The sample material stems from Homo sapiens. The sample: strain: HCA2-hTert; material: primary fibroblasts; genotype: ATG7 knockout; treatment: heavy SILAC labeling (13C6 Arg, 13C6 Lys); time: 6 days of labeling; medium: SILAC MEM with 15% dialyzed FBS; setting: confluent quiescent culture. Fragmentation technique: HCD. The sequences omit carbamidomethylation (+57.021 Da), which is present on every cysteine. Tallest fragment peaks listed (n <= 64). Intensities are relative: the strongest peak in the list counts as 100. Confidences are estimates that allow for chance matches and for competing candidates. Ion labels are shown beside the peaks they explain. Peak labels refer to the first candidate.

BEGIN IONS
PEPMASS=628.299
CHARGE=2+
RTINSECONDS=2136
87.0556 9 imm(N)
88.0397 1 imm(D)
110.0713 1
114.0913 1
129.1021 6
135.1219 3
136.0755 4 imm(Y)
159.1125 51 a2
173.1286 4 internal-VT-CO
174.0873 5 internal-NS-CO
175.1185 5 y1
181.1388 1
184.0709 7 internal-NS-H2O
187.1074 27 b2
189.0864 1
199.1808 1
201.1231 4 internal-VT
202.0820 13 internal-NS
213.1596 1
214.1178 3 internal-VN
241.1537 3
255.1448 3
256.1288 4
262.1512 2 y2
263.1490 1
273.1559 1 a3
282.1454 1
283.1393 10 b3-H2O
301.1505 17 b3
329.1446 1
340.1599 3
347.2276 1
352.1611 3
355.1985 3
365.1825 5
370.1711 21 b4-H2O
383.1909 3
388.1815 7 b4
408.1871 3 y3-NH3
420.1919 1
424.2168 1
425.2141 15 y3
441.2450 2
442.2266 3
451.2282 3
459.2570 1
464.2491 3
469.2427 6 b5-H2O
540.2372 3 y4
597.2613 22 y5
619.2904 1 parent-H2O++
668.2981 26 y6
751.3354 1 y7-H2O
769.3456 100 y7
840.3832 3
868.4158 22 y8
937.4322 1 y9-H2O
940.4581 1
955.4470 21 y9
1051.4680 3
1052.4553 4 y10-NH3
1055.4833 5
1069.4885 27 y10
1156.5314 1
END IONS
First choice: SVNSVTAGDYSR
P(correct): 99%
Lower-ranked matches: n/a
Elemental formula: C51H82N16O21
Bond coverage: 10 of 11
Protein match: Translin (TSN, Q15631)
Protein positions: 155-166
Measured neutral mass: 1254.583 Da